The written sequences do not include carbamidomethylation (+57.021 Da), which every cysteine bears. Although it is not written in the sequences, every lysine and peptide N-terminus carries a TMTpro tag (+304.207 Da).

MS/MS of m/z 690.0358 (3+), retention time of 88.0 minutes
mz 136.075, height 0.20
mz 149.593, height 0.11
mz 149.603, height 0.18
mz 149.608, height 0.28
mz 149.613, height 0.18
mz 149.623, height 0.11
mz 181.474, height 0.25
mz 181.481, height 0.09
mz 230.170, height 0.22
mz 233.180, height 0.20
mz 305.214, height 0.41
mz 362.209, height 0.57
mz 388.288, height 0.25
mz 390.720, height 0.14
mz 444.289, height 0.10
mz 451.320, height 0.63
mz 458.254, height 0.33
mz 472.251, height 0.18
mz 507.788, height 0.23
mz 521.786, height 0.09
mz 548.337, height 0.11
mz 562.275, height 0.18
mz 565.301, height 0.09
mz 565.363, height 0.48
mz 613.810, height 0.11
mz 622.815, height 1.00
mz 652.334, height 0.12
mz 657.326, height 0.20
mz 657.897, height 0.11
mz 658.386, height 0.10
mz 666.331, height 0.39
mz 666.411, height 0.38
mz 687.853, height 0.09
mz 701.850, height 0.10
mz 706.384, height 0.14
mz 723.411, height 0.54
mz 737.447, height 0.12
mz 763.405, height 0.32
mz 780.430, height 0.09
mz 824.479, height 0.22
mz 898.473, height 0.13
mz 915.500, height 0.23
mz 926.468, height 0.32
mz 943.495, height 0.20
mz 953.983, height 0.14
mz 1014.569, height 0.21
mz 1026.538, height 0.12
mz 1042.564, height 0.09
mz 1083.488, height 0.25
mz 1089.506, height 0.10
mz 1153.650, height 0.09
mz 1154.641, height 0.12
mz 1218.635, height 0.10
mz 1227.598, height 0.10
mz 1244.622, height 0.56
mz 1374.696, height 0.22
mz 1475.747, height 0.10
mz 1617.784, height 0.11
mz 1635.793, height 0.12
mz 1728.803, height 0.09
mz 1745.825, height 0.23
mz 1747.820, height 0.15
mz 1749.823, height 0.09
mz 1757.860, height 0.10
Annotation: 451.320 (y1 +K); 565.363 (y2 +N); 666.411 (y3 +T); 737.447 (y4 +A); 824.479 (y5 +S); 1026.538 (y7 +SD); 723.411 (b3 +RFD); 362.209 (b3^2+); 780.430 (b4 +G); 390.720 (b4^2+); 943.495 (b5 +Y); 472.251 (b5^2+); 1042.564 (b6 +V); 521.786 (b6^2+); 565.301 (b7^2+ +S); 1244.622 (b8 +D); 622.815 (b8^2+); 666.331 (b9^2+ +S); 701.850 (b10^2+ +A); 1617.784 (b12 +TN); 548.337 (y2-17); 706.384 (b3-17); 763.405 (b4-17); 926.468 (b5-17); 1227.598 (b8-17); 613.810 (b8-18^2+); 657.326 (b9-18^2+); 915.500 (a5); 1014.569 (a6); 136.075 (imm Y); 305.214 (tag ion)
Interpretation: RFDGYVSDSATNK (0.99)
Elemental formula: C78[13C]14H144N20[15N]4O29 | Precursor mass error: -1.3 ppm | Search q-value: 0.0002 | Observed mass: 2067.086 Da | Residues the ladder does not order: R1-D3

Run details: Organisms in this study: Homo sapiens and Mus musculus. The sample: run type: fraction series; material: hippocampus; tmt channels: wild type and Crbn knockout mice (4 each); fraction: 10. Proteolysis: trypsin. Fragmentation: HCD; instrument: Orbitrap Eclipse.